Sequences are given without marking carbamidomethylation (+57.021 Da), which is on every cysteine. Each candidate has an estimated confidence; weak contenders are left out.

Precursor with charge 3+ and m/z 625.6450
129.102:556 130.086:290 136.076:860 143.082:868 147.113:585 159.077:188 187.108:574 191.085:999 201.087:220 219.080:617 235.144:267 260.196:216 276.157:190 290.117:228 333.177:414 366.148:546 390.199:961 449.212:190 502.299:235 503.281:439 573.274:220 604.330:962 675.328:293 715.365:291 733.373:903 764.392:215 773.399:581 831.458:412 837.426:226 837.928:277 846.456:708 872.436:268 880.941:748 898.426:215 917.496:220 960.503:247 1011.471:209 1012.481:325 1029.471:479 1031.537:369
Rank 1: [Carbamyl]-ASQSRPNSSALETLGGEK
ID confidence: secure, 99%
Chemical formula: C75H127N25O31
Monoisotopic mass: 1873.9130 Da
Precursor mass error: +0.1 ppm
Intensity explained: 55%
Source protein: Serine/threonine-protein kinase 10 (STK10, O94804)
Species: Homo sapiens
Observed mass: 1873.913 Da
Identified fragments: 129.10: y1-H2O+; 130.09: y1-NH3+; 147.11: y1+; 159.08: int SA; 276.16: y2+; 333.18: y3+; 390.20: y4+; 503.28: y5+; 573.27: b5+; 604.33: y6+; 715.37: y7-H2O+; 733.37: y7+; 764.39: y15-H2O++; 773.40: y15++; 837.43: y16++; 837.93: y16++ isotope; 846.46: y8+; 872.44: y17-NH3++; 880.94: y17++; 917.50: y9+; 1029.47: b10+

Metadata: The origin of the sample is Homo sapiens. Sample details: clinical group: histologically normal; time: adult; material: CD4+ T cells; extract: basic reversed-phase peptide fractionation; method: basic reversed-phase fractionation, LTQ Orbitrap Elite; fraction: 19. The digestion used trypsin. Precursors were fragmented using HCD.